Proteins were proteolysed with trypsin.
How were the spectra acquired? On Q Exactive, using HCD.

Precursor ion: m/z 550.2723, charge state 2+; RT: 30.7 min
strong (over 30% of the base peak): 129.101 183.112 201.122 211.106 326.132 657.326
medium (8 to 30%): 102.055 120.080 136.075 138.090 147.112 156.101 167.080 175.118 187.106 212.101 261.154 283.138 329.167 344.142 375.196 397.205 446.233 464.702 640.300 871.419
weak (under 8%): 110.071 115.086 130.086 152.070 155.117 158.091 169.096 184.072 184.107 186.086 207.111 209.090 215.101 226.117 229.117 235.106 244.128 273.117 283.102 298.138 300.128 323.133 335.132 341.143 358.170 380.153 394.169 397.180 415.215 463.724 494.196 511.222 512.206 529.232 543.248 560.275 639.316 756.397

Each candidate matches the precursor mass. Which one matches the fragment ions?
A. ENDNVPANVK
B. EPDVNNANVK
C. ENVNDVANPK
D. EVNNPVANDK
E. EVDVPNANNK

E = EVDVPNANNK. b and y ion matches: 1 for A, 1 for B, 1 for C, 3 for D and 11 for E.

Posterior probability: 99%
Identified fragments: y6 at 657.326, a2 at 201.122, b2-H2O at 211.106, b3-H2O at 326.132, y1-H2O at 129.101, PN internal at 212.101, VD-CO internal at 187.106, PNA internal at 283.138, y8 at 871.419, b3 at 344.142, y4 at 446.233, y1 at 147.112, a1 at 102.055, y6-NH3 at 640.300, y2 at 261.154, y3 at 375.196, y6++ at 329.167, b2 at 229.117, y1-NH3 at 130.086, PNAN internal at 397.180, y2-NH3 at 244.128, y5 at 560.275, NA internal at 186.086, PN-CO internal at 184.107, PNANN internal at 511.222, y3-NH3 at 358.170, NA-CO internal at 158.091, y7 at 756.397, VD internal at 215.101, NAN internal at 300.128, y5-NH3 at 543.248